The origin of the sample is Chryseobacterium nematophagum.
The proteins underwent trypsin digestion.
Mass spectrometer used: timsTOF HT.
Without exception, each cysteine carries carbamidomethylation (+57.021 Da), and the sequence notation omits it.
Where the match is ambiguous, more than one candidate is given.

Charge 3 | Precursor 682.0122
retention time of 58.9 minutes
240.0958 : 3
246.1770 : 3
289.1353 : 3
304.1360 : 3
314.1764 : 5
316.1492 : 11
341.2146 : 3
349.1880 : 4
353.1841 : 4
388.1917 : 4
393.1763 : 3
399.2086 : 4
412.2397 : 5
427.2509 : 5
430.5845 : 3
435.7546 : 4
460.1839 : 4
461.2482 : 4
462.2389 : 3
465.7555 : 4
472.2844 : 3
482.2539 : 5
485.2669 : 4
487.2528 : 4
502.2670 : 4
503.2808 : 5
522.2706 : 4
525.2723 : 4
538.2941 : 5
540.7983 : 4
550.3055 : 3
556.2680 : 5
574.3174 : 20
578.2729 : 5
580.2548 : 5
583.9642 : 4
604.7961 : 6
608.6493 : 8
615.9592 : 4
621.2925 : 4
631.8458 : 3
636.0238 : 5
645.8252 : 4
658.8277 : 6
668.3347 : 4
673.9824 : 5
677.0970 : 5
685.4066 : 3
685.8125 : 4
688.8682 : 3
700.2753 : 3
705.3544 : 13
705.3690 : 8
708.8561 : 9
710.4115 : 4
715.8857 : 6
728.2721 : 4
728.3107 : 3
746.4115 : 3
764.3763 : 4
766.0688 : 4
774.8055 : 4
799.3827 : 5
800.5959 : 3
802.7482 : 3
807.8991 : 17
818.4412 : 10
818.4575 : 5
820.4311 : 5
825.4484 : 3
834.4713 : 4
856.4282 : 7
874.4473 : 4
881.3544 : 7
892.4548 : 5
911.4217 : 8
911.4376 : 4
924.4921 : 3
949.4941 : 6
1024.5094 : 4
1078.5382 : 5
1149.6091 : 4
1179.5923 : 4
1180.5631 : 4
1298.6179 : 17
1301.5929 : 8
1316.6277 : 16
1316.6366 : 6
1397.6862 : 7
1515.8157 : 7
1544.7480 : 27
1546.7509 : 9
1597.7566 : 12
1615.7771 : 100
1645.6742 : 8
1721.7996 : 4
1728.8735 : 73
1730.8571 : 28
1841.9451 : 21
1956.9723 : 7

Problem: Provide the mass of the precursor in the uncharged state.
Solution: 2043.015 Da, i.e. (m/z − 1.00728) × 3.

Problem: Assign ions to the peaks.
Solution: 246.18: y2 | 316.15: b3 | 353.18: y6^2 | 427.25: int ILAE | 460.18: int MAQE | 482.25: b5-H2O | 485.27: y4-H2O | 503.28: y4 | 574.32: y5 | 604.80: b11-H2O^2 | 658.83: y11^2 | 705.35: y6 | 764.38: y13-NH3^2 | 799.38: y14-H2O^2 | 818.44: y7 | 856.43: y15-NH3^2 | 1078.54: y9 | 1179.59: y10 | 1298.62: y11-H2O | 1316.64: y11 | 1397.69: y12-H2O | 1544.75: y13 | 1597.76: y14-H2O | 1615.78: y14 | 1728.87: y15 | 1841.95: y16 | 1956.97: y17

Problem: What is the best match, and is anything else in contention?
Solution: SDILAEVHTMELMAQEVK (near certain)

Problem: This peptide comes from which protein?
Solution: Alpha/beta hydrolase (D1631_17750, A0A3M7TJI9), residues 51 to 68 (other genes whose proteins hold it: 1).

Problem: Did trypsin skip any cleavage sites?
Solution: No.

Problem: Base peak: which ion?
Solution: The peak at m/z 1615.7771 is assigned to y14, which represents the last 14 residues (AEVHTMELMAQEVK), charge 1+.